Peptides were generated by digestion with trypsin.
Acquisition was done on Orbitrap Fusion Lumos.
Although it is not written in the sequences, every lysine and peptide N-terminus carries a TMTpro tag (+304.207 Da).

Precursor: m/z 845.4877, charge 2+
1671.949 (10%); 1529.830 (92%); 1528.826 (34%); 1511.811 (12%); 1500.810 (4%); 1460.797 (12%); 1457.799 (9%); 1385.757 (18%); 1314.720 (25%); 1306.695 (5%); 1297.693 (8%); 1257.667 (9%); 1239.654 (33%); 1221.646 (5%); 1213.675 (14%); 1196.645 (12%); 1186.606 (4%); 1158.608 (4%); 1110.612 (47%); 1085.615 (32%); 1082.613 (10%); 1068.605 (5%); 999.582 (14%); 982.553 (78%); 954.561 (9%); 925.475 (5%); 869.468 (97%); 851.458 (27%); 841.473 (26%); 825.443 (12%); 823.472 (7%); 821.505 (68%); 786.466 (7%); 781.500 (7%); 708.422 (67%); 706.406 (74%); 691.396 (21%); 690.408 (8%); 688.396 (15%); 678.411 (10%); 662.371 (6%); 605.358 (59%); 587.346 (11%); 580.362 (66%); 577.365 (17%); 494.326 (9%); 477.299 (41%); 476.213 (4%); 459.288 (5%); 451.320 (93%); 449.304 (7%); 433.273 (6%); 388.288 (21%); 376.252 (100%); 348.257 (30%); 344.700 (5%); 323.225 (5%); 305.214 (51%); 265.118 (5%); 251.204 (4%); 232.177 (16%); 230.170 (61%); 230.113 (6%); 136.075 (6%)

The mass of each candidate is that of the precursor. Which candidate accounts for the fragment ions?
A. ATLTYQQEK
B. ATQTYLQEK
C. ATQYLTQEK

The answer is ATQTYLQEK, option B.

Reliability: very high, 99%
Peak labels: 136.075 imm. Y, 230.113 internal TQ, 265.118 internal TY, 305.214 intact tag, 348.257 a(1), 376.252 b(1), 449.304 a(2), 451.320 y(1), 459.288 b(2)-H2O, 477.299 b(2), 577.365 a(3), 580.362 y(2), 587.346 b(3)-H2O, 605.358 b(3), 678.411 a(4), 688.396 b(4)-H2O, 690.408 y(3)-H2O, 691.396 y(3)-NH3, 706.406 b(4), 708.422 y(3), 821.505 y(4), 841.473 a(5), 851.458 b(5)-H2O, 869.468 b(5), 954.561 a(6), 982.553 b(6), 1082.613 a(7), 1085.615 y(6), 1110.612 b(7), 1196.645 y(7)-NH3, 1213.675 y(7), 1221.646 b(8)-H2O, 1239.654 b(8), 1297.693 y(8)-NH3, 1314.720 y(8)